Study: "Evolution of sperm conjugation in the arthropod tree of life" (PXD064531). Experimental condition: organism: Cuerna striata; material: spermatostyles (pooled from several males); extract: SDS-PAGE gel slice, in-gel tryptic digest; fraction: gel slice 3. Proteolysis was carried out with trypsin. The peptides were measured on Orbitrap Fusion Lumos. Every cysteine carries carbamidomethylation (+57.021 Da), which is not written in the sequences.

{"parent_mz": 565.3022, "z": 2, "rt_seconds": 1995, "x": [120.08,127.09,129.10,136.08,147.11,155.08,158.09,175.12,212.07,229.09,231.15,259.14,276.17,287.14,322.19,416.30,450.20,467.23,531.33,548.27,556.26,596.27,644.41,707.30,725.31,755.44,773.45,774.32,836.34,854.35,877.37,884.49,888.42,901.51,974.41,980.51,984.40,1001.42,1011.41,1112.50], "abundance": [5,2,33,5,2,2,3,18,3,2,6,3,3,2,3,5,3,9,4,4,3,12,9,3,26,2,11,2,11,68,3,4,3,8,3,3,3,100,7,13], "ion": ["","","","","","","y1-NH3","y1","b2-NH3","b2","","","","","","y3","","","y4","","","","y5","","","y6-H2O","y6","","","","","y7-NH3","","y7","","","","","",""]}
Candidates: {"NNQELDLKR": "almost certain, 99%"}
Modifications: none
Theoretical neutral mass: 1128.5887 Da
Precursor mass error: +1.0 ppm
Share of listed intensity explained: 17%
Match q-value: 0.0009
From protein: Enoyl-CoA delta isomerase 1, mitochondrial (g.27778, A0A1B6EQM4)
Measured neutral mass: 1128.590 Da
Residues the ladder does not order: L7-K8
Probably co-isolated: KFEEEYER, charge 2, m/z 565.26; its peaks: 276.17 -> b2, 467.23 -> y3, 596.27 -> y4, 725.31 -> y5, 854.35 -> y6, 1001.42 -> y7